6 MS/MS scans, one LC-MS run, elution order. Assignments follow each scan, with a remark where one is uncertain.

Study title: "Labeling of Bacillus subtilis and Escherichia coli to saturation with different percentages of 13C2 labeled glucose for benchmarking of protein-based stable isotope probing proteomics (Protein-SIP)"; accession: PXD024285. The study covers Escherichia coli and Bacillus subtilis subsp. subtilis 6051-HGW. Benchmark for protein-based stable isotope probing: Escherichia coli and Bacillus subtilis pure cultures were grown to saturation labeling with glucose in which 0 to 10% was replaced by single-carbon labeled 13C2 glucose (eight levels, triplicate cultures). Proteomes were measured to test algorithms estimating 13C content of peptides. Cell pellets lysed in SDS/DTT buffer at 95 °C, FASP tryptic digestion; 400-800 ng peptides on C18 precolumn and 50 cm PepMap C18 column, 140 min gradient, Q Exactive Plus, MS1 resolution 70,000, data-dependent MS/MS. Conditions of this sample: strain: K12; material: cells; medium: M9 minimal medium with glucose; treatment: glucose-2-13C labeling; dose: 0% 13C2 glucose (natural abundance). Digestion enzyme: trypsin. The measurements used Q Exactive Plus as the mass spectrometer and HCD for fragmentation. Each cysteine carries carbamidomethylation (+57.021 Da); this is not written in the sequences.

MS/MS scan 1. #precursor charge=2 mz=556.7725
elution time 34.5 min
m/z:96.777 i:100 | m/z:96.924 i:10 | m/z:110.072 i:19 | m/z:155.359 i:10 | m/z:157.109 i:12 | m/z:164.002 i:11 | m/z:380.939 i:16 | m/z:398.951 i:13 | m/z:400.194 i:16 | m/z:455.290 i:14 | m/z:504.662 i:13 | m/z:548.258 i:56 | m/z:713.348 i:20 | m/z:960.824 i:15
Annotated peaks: [(110.072, "imm H"), (157.109, "y1-H2O"), (400.194, "b3"), (548.258, "precursor-NH3(2+)"), (713.348, "y6")]
Suggested sequence: RQDCIAHGR
Est. probability: 0.60

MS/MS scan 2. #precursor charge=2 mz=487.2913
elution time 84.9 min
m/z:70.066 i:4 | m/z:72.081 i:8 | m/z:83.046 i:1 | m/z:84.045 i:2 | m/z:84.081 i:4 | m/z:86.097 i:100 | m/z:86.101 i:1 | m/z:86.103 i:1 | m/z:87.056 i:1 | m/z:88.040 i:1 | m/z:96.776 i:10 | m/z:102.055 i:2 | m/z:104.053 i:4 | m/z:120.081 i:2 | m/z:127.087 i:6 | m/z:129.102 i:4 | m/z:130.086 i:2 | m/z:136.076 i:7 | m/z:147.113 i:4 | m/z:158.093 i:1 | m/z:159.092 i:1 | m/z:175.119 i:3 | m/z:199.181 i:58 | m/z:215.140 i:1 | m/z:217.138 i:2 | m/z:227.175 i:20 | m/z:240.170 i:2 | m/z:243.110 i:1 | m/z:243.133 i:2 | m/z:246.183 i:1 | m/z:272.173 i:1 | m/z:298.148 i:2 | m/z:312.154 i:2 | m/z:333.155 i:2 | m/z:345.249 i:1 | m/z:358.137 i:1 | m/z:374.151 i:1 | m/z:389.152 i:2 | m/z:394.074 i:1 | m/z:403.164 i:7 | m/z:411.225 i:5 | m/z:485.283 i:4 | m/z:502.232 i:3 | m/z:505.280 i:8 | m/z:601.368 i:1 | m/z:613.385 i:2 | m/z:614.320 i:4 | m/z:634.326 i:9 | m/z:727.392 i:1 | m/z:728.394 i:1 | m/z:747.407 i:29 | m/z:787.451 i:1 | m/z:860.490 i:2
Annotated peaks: [(72.081, "imm V"), (84.045, "imm E-H2O"), (84.081, "imm K-NH3"), (86.097, "imm L/I"), (102.055, "imm E"), (129.102, "y1-H2O"), (130.086, "y1-NH3"), (147.113, "y1"), (199.181, "a2"), (215.140, "int. LE-CO"), (227.175, "b2"), (243.133, "int. LE"), (246.183, "y2"), (345.249, "y3"), (389.152, "int. ECV"), (403.164, "int. LEC"), (502.232, "int. LECV"), (505.280, "y4"), (634.326, "y5"), (747.407, "y6"), (860.490, "y7")]
Suggested sequence: LLLECVVK
Est. probability: 0.99
Protein's organism: Escherichia coli

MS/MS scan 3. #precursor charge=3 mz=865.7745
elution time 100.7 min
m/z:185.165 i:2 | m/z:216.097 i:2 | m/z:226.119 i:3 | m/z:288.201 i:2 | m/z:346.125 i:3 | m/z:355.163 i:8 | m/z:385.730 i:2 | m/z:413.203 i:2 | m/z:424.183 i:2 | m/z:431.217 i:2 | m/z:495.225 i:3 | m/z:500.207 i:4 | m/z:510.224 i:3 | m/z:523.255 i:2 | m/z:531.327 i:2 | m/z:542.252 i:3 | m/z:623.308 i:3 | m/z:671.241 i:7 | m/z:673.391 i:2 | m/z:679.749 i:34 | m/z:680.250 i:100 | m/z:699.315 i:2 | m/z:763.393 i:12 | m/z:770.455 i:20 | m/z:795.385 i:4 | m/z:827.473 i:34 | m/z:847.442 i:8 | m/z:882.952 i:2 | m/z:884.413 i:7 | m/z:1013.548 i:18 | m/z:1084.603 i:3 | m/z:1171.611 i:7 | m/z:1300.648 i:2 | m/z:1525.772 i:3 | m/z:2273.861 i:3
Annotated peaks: [(226.119, "int. GPA"), (346.125, "b3"), (355.163, "int. PQE"), (385.730, "y8(2+)"), (523.255, "int. PAPQE"), (531.327, "y5"), (542.252, "b5-H2O"), (673.391, "y7"), (699.315, "int. PQESAW"), (763.393, "y15(2+)"), (770.455, "y8"), (827.473, "y9"), (847.442, "y17(2+)"), (882.952, "y18(2+)"), (1013.548, "y10"), (1084.603, "y11"), (1171.611, "y12"), (1300.648, "y13"), (1525.772, "y15")]
Suggested sequence: EDTITVTAAPAPQESAWGPAATIAAR
Est. probability: 0.90
Protein's organism: Escherichia coli

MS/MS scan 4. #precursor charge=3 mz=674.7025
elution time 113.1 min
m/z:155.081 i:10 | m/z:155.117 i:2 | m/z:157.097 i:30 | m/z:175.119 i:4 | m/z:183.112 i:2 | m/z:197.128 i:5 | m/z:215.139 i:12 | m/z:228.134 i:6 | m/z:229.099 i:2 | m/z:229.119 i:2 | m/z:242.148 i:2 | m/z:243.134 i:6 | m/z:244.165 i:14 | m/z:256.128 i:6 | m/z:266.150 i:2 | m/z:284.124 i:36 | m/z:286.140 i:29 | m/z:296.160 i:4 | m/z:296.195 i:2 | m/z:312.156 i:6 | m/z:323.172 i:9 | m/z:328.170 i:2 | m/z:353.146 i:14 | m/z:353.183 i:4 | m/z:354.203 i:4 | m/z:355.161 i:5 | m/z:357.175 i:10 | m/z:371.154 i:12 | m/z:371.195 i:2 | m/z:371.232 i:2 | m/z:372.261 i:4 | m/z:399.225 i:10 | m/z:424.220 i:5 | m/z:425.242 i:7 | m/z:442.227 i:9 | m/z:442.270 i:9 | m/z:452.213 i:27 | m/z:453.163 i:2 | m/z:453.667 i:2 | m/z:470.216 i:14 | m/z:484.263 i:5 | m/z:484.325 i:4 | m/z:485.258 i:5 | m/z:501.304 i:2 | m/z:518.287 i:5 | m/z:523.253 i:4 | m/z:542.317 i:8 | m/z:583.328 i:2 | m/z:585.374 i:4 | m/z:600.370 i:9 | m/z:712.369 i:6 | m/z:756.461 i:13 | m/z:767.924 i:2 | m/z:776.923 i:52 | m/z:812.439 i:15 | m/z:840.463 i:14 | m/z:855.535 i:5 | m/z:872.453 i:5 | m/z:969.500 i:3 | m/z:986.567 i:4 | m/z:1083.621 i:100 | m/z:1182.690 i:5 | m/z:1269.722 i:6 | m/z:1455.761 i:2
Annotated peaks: [(155.081, "int. PG"), (157.097, "b2"), (197.128, "int. VP"), (215.139, "int. EL-CO"), (229.099, "int. PM"), (229.119, "int. VE"), (242.148, "y4-H2O(2+)"), (243.134, "int. EL"), (244.165, "y2"), (284.124, "int. PGE"), (286.140, "b3"), (328.170, "int. VPM"), (355.161, "int. APGE"), (371.154, "int. PGES"), (372.261, "y3"), (399.225, "b4"), (501.304, "y4"), (542.317, "y10(2+)"), (583.328, "int. PMVGVV"), (600.370, "y5"), (756.461, "y7"), (767.924, "y15-H2O(2+)"), (776.923, "y15(2+)"), (812.439, "y16(2+)"), (855.535, "y8"), (986.567, "y9"), (1083.621, "y10"), (1182.690, "y11"), (1269.722, "y12")]
Suggested sequence: GVELAPGESVPMVGVVEKPK
Est. probability: 0.99
Protein's organism: Escherichia coli

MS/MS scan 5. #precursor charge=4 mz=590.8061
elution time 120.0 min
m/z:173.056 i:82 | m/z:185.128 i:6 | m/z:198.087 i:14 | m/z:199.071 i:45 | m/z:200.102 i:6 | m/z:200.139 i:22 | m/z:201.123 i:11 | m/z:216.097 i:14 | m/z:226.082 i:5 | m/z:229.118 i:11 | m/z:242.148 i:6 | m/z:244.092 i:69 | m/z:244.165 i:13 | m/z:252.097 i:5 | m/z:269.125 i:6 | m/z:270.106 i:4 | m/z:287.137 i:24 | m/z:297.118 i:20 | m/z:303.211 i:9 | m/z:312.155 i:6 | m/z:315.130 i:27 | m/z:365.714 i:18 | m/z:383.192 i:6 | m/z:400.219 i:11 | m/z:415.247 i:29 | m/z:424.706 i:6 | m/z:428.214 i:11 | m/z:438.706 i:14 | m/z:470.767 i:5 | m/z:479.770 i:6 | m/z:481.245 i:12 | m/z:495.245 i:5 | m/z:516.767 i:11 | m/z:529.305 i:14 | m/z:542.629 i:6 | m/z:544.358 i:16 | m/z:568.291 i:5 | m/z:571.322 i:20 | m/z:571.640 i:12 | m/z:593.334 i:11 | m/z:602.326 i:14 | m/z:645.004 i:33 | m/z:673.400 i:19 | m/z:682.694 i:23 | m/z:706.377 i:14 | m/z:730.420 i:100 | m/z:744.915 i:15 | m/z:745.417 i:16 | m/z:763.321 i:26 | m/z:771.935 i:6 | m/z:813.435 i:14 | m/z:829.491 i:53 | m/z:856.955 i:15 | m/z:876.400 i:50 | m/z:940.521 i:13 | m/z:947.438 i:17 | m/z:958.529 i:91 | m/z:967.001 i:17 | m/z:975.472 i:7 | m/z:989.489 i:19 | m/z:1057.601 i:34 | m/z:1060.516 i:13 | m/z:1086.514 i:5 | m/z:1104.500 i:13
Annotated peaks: [(173.056, "b2"), (185.128, "int. AL"), (200.102, "int. GAA"), (200.139, "y3-NH3(2+)"), (201.123, "int. VE-CO"), (216.097, "a3"), (226.082, "b3-H2O"), (229.118, "int. VE"), (242.148, "int. QI"), (244.092, "b3"), (287.137, "a4"), (297.118, "b4-H2O"), (303.211, "y2"), (315.130, "b4"), (365.714, "y6(2+)"), (400.219, "a5"), (415.247, "y7(2+)"), (428.214, "b5"), (470.767, "y8-H2O(2+)"), (479.770, "y8(2+)"), (529.305, "y9(2+)"), (542.629, "y14(3+)"), (544.358, "y4"), (571.640, "y15(3+)"), (645.004, "y17(3+)"), (673.400, "y5"), (682.694, "y18(3+)"), (706.377, "y19(3+)"), (730.420, "y6"), (744.915, "y13(2+)"), (745.417, "y13(2+) isotope"), (813.435, "y14(2+)"), (829.491, "y7"), (856.955, "y15(2+)"), (940.521, "y8-H2O"), (958.529, "y8"), (967.001, "y17(2+)"), (1057.601, "y9")]
Suggested sequence: DGAALGYSHGFNIVEVGEQIRK
Est. probability: 0.99
Protein's organism: Escherichia coli

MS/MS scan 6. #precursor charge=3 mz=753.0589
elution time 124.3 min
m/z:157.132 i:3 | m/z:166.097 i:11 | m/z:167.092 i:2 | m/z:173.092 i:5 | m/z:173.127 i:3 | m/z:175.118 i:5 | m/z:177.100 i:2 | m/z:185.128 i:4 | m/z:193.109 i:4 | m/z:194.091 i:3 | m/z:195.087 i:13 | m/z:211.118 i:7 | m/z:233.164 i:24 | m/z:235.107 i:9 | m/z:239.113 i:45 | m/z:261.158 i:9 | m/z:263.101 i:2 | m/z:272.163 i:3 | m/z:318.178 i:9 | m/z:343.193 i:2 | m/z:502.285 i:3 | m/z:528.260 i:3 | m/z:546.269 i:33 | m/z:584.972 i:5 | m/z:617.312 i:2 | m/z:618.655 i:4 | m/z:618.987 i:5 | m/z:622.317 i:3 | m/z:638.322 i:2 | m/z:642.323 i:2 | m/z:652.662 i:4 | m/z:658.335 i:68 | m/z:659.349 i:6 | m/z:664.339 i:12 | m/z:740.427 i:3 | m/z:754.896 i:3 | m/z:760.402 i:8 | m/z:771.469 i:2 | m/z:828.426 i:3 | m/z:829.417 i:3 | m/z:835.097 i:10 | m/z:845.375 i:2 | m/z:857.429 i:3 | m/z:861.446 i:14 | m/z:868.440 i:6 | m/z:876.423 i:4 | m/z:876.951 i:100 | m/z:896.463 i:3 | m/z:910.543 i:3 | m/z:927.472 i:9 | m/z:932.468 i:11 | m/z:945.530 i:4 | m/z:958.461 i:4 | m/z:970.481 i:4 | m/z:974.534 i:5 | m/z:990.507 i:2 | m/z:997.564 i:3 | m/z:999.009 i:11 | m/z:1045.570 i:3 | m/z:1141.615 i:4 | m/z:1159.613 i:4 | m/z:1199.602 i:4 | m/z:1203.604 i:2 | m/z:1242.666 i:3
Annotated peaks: [(233.164, "a2"), (261.158, "b2"), (318.178, "b3"), (546.269, "y6"), (642.323, "b11(2+)"), (659.349, "y7"), (760.402, "y8"), (861.446, "y9"), (896.463, "b16-NH3(2+)"), (974.534, "y10"), (990.507, "b18-NH3(2+)"), (999.009, "b18(2+)"), (1045.570, "y11"), (1141.615, "y12-H2O"), (1159.613, "y12")]
Suggested sequence: FLGFEQTFKNALTTLPMGGGK
Est. probability: 0.99
Protein's organism: Escherichia coli